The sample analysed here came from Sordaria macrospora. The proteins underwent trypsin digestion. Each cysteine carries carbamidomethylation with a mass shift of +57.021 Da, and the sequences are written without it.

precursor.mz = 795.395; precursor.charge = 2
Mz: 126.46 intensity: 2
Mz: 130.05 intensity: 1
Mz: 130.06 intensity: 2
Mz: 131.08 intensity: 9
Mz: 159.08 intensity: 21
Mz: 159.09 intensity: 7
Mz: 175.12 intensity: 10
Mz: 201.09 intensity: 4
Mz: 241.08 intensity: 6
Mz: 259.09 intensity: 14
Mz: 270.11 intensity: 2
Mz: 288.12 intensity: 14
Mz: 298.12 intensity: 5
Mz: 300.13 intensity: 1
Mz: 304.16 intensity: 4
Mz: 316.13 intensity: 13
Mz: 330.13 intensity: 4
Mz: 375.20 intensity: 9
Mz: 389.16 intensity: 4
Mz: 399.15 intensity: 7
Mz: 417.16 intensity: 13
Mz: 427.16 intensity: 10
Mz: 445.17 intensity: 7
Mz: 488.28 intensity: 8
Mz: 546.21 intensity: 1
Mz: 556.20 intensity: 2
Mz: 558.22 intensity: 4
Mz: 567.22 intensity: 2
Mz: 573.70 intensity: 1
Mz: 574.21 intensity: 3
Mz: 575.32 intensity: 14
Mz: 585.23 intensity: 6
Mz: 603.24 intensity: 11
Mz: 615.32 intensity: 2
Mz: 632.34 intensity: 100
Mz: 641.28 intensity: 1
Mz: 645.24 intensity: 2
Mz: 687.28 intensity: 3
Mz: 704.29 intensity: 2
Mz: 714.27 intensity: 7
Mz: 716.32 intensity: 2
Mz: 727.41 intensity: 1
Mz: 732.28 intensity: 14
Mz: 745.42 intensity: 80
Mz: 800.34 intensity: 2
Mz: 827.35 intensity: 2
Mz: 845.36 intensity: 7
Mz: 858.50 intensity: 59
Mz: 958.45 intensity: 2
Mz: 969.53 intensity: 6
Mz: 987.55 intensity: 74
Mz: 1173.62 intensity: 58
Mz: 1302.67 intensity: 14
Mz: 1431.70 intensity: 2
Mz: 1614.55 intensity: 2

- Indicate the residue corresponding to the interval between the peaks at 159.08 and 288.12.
  Gap of 129.04 observed, consistent with residue mass 129.04 for glutamate (E).

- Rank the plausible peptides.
  - SAEEWEILGSLAER (secure)

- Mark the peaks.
  175.12: y1 | 304.16: y2 | 375.20: y3 | 488.28: y4 | 575.32: y5 | 632.34: y6 | 745.42: y7 | 858.50: y8 | 987.55: y9 | 1173.62: y10 | 1302.67: y11 | 1431.70: y12 | 159.08: b2 | 288.12: b3 | 417.16: b4 | 603.24: b5 | 732.28: b6 | 845.36: b7 | 958.45: b8 | 615.32: y6-NH3 | 727.41: y7-H2O | 969.53: y9-H2O | 270.11: b3-H2O | 399.15: b4-H2O | 585.23: b5-H2O | 714.27: b6-H2O | 131.08: a2 | 389.16: a4 | 704.29: a6 | 201.09: int(AE) | 241.08: int(EE-H2O) | 259.09: int(EE) | 298.12: int(EW-H2O) | 316.13: int(EW) | 330.13: int(AEE) | 427.16: int(EEW-H2O) | 445.17: int(EEW) | 574.21: int(EEWE) | 159.09: immonium W

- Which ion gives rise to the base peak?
  m/z 632.34 is labelled y6, which refers to the last 6 residues (GSLAER), charge 1+.

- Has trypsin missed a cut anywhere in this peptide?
  Missed sites: 0.